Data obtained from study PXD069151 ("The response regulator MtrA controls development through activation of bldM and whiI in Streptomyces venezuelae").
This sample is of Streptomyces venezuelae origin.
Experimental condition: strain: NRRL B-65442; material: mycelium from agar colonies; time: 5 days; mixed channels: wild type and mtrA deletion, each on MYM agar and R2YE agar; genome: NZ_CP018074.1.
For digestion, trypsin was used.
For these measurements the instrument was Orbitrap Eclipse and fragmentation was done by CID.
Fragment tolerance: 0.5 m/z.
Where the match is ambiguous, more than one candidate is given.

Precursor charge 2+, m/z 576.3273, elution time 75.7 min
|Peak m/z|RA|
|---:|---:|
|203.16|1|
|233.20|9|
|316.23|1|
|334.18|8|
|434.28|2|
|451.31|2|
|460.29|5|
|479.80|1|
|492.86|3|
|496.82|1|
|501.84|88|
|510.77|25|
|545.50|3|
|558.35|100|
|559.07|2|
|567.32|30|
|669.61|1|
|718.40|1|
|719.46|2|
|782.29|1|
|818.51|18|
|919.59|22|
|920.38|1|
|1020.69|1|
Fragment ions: {"y(2)": 233.20, "y(3)": 334.18, "b(1)": 434.28, "b(4)": 719.46, "b(5)": 818.51, "b(6)": 919.59, "b(7)": 1020.69, "parent-18^2": 567.32}
Peptide matches:
  [TMTpro]-ELGDVTTL (prob. 99%)
Molecular formula: C44[13C]7H87N9[15N]2O18 | Error: -0.5 ppm | Share of listed intensity explained: 28% | Backbone bonds with an ion: 5 of 7 | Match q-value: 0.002 | Protein match: Acetyl-coenzyme A synthetase (acs, A0A5P2CP96) | Protein's organism: Streptomyces venezuelae | Neutral mass: 1150.640 Da | Stretches of unproven order: L2-D4